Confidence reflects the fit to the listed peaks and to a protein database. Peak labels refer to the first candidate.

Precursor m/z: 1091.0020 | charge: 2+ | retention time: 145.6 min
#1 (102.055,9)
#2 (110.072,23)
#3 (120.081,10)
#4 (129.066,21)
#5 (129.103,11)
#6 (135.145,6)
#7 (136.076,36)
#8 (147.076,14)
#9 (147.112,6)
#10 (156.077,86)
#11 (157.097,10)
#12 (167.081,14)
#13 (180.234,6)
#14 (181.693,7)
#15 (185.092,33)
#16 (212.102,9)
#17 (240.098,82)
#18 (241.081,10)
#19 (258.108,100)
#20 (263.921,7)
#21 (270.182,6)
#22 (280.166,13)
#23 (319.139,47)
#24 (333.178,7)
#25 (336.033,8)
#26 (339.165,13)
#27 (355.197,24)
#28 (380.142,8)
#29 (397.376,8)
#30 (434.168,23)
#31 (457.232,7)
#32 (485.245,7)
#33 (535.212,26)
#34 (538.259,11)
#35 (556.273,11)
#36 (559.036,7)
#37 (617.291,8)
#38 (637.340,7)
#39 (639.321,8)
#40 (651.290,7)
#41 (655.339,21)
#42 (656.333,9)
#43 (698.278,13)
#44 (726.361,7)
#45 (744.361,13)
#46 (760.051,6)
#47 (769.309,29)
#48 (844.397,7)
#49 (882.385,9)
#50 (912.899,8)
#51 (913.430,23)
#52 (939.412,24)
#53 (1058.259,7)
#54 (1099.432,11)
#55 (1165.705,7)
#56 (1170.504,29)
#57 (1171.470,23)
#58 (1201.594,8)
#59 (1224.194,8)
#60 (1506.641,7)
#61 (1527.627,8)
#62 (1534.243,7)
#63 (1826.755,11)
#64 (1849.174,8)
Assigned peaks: a1 102.055, immonium H 110.072, immonium Y 136.076, y1 156.077, internal-PS-CO 157.097, internal-PS-H2O 167.081, internal-PS 185.092, b2-H2O 240.098, b2-NH3 241.081, b2 258.108, y2 319.139, b3-H2O 339.165, internal-PSLG 355.197, internal-YTD 380.142, y3 434.168, y4 535.212, internal-PSLGSN 556.273, y5 698.278, y6 769.309, y7 882.385, y17²⁺ 912.899, y8 939.412, y9 1099.432, y10 1170.504, y14 1527.627
ID: EQVPSLGSNVAC[+57.0215]GLAYTDYH [0.99]
Mods: carbamidomethylation on C12
Formula: C94H141N25O33S
Calculated mass: 2179.9844 Da
Share of listed intensity explained: 65%
Backbone bonds with an ion: 13 of 19
Organism: Homo sapiens
Observed mass: 2179.989 Da
Residues whose order the peaks leave open: E1-Q2, P4-L6, G7-V10

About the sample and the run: Species of origin: Homo sapiens. Recorded for this sample: material: breast tumour tissue (FFPE) spiked with super-SILAC mix. MS/MS fragmentation: HCD.